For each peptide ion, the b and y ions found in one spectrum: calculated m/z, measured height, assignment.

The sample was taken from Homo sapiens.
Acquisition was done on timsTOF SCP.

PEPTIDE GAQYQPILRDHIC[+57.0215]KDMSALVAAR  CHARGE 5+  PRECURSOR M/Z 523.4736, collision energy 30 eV
  611.308;100.0 (y11 2+)
  420.188;87.2 (b4)
  416.262;82.6 (y4)
  600.383;70.9 (y6)
  818.455;66.3 (y8)
  687.415;59.3 (y7)
  317.193;51.2 (y3)
  529.346;46.5 (y5)

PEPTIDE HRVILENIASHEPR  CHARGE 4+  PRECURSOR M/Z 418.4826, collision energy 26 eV
  462.238;100.0 (y8 2+)
  272.172;97.7 (y2)
  313.156;78.9 (y5 2+)
  696.342;74.3 (y6)
  253.664;69.7 (b4 2+)
  506.320;53.7 (b4)
  374.727;51.4 (b6 2+)
  269.640;46.3 (y4 2+)
  619.404;46.3 (b5)
  310.206;40.6 (b5 2+)
  625.305;38.9 (y5)
  748.446;37.7 (b6)
  431.748;37.1 (b7 2+)
  401.214;35.4 (y3)
  862.489;32.0 (b7)
  294.167;30.3 (b2)
  393.236;28.6 (b3)
  809.426;22.3 (y7)
  538.273;20.0 (y4)
  975.573;19.4 (b8)
  1052.512;14.3 (y9)
  488.290;12.0 (b8 2+)

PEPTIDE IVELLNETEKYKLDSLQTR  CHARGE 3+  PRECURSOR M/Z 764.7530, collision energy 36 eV
  862.944;100.0 (y14 2+)
  213.160;85.3 (b2)
  342.202;77.2 (b3)
  805.923;66.2 (y13 2+)
  568.370;65.4 (b5)
  741.402;59.6 (y12 2+)
  919.486;55.1 (y15 2+)
  604.341;52.9 (y5)
  832.452;52.9 (y7)
  1040.550;50.0 (y17 2+)
  480.777;49.3 (y8 2+)
  1090.084;48.5 (y18 2+)
  719.368;47.1 (y6)
  404.225;44.1 (y3)
  811.456;39.7 (b7)
  1251.706;39.7 (y10)
  517.309;39.0 (y4)
  960.547;36.8 (y8)
  562.309;36.0 (y9 2+)
  1169.641;35.3 (b10)
  276.167;23.5 (y2)
  1041.546;23.5 (b9)
  1123.611;23.5 (y9)
  455.286;22.8 (b4)
  787.445;20.6 (b13 2+)
  976.028;16.2 (y16 2+)